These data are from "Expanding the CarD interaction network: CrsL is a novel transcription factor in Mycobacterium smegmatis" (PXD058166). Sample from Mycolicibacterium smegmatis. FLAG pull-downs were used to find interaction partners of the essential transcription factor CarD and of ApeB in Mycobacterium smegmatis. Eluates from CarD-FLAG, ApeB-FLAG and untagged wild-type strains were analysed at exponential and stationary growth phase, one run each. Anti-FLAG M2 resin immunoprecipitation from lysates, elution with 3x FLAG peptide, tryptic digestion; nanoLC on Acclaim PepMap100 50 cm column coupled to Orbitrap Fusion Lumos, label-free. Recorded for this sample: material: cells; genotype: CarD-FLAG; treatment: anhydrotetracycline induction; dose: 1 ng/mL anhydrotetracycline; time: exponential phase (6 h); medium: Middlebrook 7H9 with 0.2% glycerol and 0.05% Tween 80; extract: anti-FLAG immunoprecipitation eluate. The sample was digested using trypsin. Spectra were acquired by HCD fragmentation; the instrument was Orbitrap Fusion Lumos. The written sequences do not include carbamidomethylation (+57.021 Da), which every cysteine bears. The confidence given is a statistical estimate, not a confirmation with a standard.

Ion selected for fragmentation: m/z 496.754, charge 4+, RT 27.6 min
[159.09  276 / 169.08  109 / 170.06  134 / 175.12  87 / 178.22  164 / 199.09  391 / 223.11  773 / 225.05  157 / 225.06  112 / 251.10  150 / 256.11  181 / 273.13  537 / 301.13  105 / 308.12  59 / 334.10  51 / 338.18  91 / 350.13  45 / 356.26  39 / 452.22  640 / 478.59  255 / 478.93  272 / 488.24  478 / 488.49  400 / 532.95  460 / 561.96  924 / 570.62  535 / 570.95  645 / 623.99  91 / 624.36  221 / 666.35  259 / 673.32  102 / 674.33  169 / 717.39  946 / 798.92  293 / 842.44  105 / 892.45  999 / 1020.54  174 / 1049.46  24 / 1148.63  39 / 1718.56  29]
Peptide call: NWSYGEVKKPETINYR (prob. 99%)
Formula: C90H134N24O27; Theoretical neutral mass: 1982.9850 Da; Intensity explained: 68%; Bonds covered: 12 of 15; Observed mass: 1982.987 Da
Marked peaks:
- imm W, 159.09
- y1, 175.12
- internal SY-CO, 223.11
- internal SY, 251.10
- a2, 273.13
- b2, 301.13
- internal SYG, 308.12
- y2, 338.18
- internal YGE, 350.13
- internal VKK, 356.26
- y3, 452.22
- y12^3, 478.59
- y12^3+i, 478.93
- y13^3, 532.95
- y14^3, 561.96
- y15^3, 623.99
- y10^2, 624.36
- y5, 666.35
- y12^2, 717.39
- y13^2, 798.92
- y14^2, 842.44
- y7, 892.45
- y8, 1020.54
- y9, 1148.63